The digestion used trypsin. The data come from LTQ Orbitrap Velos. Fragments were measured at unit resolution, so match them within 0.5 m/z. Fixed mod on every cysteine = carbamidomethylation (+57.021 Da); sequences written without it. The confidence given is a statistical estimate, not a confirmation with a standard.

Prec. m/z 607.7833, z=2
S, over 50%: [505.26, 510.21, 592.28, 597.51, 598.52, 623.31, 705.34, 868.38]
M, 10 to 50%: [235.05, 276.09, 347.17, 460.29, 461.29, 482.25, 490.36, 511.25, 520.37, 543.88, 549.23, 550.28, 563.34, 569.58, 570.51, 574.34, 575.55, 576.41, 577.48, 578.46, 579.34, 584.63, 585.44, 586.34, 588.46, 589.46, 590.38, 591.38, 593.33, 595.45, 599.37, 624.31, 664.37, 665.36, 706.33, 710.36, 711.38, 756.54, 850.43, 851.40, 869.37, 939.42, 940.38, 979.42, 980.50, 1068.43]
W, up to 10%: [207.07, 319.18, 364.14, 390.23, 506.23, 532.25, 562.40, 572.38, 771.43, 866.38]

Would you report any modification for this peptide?
No modification to report.

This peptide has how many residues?
Length: 11 residues.

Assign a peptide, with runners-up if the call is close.
GAFAYISDDQK (confident, 99%)

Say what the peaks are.
276.09 = b3, 319.18 = a4, 347.17 = b4, 390.23 = y3, 482.25 = a5, 505.26 = y4, 506.23 = y4 M+1, 510.21 = b5, 511.25 = b5 M+1, 543.88 = y9++, 592.28 = y5, 593.33 = y5 M+1, 623.31 = b6, 624.31 = b6 M+1, 705.34 = y6, 706.33 = y6 M+1, 710.36 = b7, 711.38 = b7 M+1, 850.43 = y7-H2O, 868.38 = y7, 869.37 = y7 M+1, 939.42 = y8, 1068.43 = b10

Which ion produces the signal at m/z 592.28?
What appears at m/z 592.28 is y5, namely the last 5 residues (SDDQK), charge 1+.

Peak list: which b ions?
b3, b4, b5, b6, b7 and b10.

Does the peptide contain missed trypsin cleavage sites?
Zero.

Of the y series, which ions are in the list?
y3, y4, y5, y6, y7, y8 and y9.